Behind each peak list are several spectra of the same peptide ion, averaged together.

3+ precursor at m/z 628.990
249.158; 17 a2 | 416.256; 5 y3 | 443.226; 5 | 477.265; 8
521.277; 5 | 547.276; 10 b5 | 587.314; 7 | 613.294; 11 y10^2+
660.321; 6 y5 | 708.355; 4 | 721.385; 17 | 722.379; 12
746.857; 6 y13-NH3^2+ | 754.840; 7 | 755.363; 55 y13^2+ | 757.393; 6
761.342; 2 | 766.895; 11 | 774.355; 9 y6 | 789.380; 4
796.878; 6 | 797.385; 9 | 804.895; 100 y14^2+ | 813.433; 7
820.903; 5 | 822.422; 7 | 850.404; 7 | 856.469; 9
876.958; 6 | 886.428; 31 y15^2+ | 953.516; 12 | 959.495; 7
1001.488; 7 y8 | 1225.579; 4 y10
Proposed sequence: LYVGNLHSNINEDQLR (high)
Modifications: none | Elemental formula: C81H129N25O27 | Share of listed intensity explained: 62% | Backbone bonds with an ion: 9 of 15 | Order not shown by the fragments: G4-N5, H7-S8, N9-I10, E12-D13, Q14-R16

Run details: The analysed material came from Zea mays. The fragments were produced by CID.